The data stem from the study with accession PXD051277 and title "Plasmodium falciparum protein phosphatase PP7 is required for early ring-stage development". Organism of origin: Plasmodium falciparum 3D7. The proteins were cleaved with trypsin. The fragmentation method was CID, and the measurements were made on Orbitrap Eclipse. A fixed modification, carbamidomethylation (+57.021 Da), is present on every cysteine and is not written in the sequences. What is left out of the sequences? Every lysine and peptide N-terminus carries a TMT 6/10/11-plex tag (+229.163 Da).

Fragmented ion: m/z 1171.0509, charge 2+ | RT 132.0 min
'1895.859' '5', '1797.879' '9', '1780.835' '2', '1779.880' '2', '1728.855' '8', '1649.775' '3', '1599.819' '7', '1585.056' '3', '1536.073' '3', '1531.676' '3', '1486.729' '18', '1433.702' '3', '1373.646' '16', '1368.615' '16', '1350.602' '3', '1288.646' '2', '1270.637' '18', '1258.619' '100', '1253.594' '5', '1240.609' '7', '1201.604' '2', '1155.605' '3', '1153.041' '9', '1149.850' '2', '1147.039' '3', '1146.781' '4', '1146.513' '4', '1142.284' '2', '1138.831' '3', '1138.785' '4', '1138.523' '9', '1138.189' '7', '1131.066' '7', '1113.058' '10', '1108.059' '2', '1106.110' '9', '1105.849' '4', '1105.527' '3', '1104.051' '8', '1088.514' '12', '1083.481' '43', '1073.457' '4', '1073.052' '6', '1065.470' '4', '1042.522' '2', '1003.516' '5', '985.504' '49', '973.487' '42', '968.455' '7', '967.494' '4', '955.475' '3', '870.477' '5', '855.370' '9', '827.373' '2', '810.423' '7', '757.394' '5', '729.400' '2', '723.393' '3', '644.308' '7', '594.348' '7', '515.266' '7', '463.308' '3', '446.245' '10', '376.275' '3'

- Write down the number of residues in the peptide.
  Residue count: 16.

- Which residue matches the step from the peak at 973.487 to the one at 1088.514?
  The gap amounts to 115.027; the matching residue is aspartate (D) at residue mass 115.027.

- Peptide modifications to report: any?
  Affirmative: phosphorylation on S3.

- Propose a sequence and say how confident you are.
  TDS(ph)EILDGLDYSEMSK (confidence 0.99)

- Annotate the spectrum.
  - 1258.62: y9
- 985.50: b7-H3PO4
- 1083.48: b7
- 973.49: y6
- 1486.73: y11
- 1270.64: b10-H3PO4
- 1368.62: b10
- 1373.65: y10
- 1088.51: y7
- 446.25: b2
- 1797.88: y14-H3PO4
- 855.37: b5
- 1728.86: y13
- 968.46: b6
- 1240.61: y9-H2O
- 594.35: y3
- 810.42: y5
- 644.31: b4-H3PO4
- 515.27: b3-H3PO4
- 1599.82: y12
- 1895.86: y14
- 757.39: b5-H3PO4
- 870.48: b6-H3PO4
- 1253.59: b9
- 1065.47: b7-H2O
- 463.31: y2
- 1649.78: b13-H3PO4
- 1350.60: b10-H2O
- 1155.61: b9-H3PO4
- 376.28: y1
- 1433.70: b11-H3PO4
- 723.39: y4
- 1531.68: b11
- 955.48: y6-H2O
- 1042.52: b8-H3PO4
- 827.37: a5
- 1201.60: y8

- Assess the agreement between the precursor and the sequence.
  Theoretical m/z = 1171.0498, thus error = +1.0 ppm.

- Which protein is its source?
  cAMP-dependent protein kinase regulatory subunit (PF3D7_1223100, Q7KQK0), residues 81 to 96.